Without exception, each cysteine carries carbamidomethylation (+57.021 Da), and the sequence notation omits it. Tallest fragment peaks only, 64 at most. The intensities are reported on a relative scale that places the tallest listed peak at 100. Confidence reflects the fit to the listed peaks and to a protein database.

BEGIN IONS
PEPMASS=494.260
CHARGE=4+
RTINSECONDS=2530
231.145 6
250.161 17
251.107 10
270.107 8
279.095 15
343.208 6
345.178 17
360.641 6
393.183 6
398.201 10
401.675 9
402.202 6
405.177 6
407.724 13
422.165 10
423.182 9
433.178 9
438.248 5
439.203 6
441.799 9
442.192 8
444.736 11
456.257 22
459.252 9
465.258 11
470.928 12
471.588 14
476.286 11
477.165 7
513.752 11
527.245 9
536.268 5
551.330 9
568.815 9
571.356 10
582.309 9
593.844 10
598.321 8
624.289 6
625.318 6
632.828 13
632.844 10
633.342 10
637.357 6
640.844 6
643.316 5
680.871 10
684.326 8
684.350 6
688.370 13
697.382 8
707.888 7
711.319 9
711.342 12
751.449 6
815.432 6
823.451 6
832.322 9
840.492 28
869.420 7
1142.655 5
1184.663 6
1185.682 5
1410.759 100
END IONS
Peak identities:
456.26	y4
840.49	y8
1184.66	y11
1410.76	y13
470.93	y13 3+
438.25	y4-H2O
551.33	y5-H2O
751.45	y7-H2O
476.29	y9-NH3 2+
270.11	b3-H2O
433.18	b4-H2O
643.32	b6-H2O
345.18	internal SEK
Call: ATDYIPESEKASIIAHTK [60%]; alternatively none of these [40%]

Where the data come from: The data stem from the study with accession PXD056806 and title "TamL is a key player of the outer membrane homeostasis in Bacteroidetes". Material from Flavobacterium johnsoniae was analysed. The sample: medium: CYE medium. The proteins had been digested by trypsin. Instrument | timsTOF Pro.